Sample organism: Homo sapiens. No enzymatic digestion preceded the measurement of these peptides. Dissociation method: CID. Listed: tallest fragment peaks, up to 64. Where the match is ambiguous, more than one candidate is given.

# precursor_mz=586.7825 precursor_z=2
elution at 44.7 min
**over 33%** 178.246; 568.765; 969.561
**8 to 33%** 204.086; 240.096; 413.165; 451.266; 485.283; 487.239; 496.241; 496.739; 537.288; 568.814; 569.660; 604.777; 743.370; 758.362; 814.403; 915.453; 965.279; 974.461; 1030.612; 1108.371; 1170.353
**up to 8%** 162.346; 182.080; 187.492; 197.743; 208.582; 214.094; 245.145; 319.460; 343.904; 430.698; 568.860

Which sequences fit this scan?
QETAYERLY [0.99]

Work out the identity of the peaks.
182.080: y1; 240.096: b2-H2O; 413.165: b4-NH3; 430.698: b7-H2O++; 451.266: y3; 487.239: b8-H2O++; 496.241: b8++; 496.739: b8++ M+1; 743.370: y5; 814.403: y6; 915.453: y7; 974.461: b8-NH3

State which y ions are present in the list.
y1, y3, y5, y6 and y7.

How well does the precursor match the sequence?
m/z (calc) = 586.7828; error = -0.4 ppm.

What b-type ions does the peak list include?
b8.